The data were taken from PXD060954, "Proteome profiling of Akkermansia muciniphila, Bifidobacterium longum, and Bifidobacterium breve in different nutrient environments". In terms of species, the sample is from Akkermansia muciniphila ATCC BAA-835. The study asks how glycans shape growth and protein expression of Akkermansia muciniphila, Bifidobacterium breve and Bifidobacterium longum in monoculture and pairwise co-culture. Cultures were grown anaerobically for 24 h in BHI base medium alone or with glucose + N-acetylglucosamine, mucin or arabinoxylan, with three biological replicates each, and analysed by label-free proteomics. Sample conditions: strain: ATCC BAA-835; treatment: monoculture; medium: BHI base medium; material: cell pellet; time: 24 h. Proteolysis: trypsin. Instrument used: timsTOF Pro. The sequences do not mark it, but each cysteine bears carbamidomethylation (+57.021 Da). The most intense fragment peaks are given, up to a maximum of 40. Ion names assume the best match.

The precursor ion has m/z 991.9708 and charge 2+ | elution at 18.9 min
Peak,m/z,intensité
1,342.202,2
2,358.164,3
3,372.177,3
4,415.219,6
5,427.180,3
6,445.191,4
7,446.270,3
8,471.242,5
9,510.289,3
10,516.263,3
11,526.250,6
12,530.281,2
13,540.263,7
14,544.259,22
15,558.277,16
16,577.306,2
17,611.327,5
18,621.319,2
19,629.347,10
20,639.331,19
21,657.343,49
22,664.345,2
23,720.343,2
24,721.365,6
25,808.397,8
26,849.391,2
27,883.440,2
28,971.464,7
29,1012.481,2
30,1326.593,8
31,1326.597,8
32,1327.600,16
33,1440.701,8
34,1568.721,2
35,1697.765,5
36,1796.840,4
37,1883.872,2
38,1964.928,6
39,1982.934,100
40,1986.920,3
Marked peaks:
| m/z | ion |
|---|---|
| 446.270 | y4 |
| 577.306 | y5 |
| 664.345 | y6 |
| 721.365 | y7 |
| 808.397 | y8 |
| 971.464 | y9 |
| 1326.597 | y12 |
| 720.343 | y13++ |
| 1568.721 | y14 |
| 1697.765 | y15 |
| 849.391 | y15++ |
| 1796.840 | y16 |
| 1883.872 | y17 |
| 415.219 | b4 |
| 544.259 | b5 |
| 657.343 | b6 |
| 883.440 | b8 |
| 1012.481 | b9 |
| 526.250 | b5-H2O |
| 639.331 | b6-H2O |
| 516.263 | a5 |
| 629.347 | a6 |
| 1982.934 | precursor |
| 372.177 | int(EEL) |
| 445.191 | int(SVEE) |
| 471.242 | int(VEEL) |
Likeliest peptide: VSVEELPEEYSGSMTLGR
Confidence: 99%
Mods: none | Theoretical neutral mass: 1981.9303 Da | Precursor mass error: -1.6 ppm | Explained intensity: 77% | Bonds covered: 13 of 17 | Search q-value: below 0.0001 | From protein: ROK family protein (Amuc_0590, B2UPF0) | Location: 130-147 | Organism: Akkermansia muciniphila | Order not fixed by the main ion series: P7-E8, T15-R18